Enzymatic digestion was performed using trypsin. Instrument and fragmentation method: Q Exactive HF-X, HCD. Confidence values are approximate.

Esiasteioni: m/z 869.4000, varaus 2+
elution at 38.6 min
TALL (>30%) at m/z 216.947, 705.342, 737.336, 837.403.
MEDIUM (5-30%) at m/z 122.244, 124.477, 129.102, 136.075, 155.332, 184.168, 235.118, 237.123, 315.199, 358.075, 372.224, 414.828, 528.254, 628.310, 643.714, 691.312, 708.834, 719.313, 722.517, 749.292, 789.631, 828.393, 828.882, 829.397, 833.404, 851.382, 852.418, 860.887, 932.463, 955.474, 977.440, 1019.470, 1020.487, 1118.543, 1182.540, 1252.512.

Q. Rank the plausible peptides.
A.
- TYGPHYSGIM(+15.99)ENGPAK - high

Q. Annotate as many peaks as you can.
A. 315.199 = y3; 372.224 = y4; 932.463 = y9; 1019.470 = y10; 1182.540 = y11; 708.834 = y13++; 737.336 = y14++; 719.313 = b6; 1252.512 = b11; 129.102 = y1-H2O; 955.474 = y10-CH4SO; 1118.543 = y11-CH4SO; 705.342 = y14-CH4SO++; 237.123 = a2; 691.312 = a6; 860.887 = p-NH3++; 136.075 = immonium Y

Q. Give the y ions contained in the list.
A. y3, y4, y9, y10, y11, y13 and y14.

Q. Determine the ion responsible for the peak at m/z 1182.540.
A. The peak at m/z 1182.540 is assigned to y11, which represents the last 11 residues (YSGIMENGPAK), charge 1+.

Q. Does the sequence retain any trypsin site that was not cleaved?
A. Count: 0.